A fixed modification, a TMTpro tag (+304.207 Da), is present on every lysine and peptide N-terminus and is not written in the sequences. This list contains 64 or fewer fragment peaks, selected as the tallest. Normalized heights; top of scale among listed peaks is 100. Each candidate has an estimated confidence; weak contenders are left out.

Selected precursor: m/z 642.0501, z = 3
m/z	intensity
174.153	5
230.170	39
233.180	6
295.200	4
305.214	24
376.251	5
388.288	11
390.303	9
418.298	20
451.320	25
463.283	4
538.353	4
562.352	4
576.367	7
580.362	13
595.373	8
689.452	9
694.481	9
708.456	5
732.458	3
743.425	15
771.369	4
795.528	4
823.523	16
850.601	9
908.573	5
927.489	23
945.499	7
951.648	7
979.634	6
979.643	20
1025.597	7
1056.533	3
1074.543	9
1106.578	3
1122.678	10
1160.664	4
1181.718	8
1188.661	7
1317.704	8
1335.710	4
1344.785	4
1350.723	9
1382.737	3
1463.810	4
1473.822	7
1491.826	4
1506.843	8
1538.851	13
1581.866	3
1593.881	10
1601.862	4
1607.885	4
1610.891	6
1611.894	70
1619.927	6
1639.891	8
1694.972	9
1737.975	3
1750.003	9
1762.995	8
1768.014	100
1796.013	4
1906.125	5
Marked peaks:
y1 +K	451.320
y2 +E	580.362
y3 +Y	743.425
y4 +W(+15.99)	945.499
y5 +E	1074.543
y6 +K	1506.843
b1 +I	418.298
b2 +K	850.601
b3 +E	979.643
b4 +W(+15.99)	1181.718
b5 +Y	1344.785
b6 +E	1473.822
y2-18	562.352
y4-18	927.489
y5-18	1056.533
a1	390.303
a3	951.648
whole tag	305.214
Peptide call: IKEW(+15.99)YEK - 0.90
Mods: oxidation on W4 | Elemental formula: C72[13C]21H145N13[15N]6O23 | Share of listed intensity explained: 31% | Backbone bonds with an ion: 6 of 6 | Precursor neutral mass: 1923.128 Da | Order not fixed by the main ion series: none

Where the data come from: Organism: Mus musculus. The sample: strain: C57BL/6J; genotype: wild type; mixed in run: ages 6, 15, 24 and 30 months. The digestion used trypsin. Data were collected on Orbitrap Fusion Lumos.